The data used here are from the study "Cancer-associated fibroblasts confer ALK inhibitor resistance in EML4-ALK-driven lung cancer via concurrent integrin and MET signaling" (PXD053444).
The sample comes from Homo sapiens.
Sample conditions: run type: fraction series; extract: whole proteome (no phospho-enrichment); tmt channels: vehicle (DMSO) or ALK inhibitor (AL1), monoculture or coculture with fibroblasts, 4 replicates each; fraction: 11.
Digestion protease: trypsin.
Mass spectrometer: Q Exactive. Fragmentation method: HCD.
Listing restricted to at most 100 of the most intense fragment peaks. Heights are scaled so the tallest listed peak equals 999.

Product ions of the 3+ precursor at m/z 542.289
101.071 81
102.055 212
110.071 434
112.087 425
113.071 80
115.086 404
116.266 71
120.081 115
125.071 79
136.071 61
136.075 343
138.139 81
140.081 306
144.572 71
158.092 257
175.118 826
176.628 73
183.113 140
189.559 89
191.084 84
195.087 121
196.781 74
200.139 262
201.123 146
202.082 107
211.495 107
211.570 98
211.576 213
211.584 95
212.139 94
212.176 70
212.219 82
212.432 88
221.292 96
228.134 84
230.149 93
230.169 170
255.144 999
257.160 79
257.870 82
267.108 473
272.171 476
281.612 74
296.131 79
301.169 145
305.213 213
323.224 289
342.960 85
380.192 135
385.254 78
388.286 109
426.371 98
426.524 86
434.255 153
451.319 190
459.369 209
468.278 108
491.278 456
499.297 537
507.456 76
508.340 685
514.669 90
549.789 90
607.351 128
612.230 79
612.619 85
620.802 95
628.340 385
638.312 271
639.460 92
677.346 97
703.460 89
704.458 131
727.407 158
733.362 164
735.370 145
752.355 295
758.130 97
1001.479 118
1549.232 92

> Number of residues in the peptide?
Its length is 10 residues.

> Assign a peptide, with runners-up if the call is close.
[+304.2071]-YRC[+57.0215]NVENLPR
Conf.: 0.99

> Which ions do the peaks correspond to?
imm(E) 102.06
imm(R-NH3) 112.09
imm(Y) 136.08
y1-NH3 158.09
y1 175.12
y2-NH3 255.14
y2 272.17
tag ion 305.21
y3 385.25
b1 468.28
y4 499.30
b2-NH3 607.35
b7++ 620.80
y5 628.34
b8++ 677.35
y6 727.41
y8 1001.48

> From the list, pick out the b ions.
b1, b7 and b8.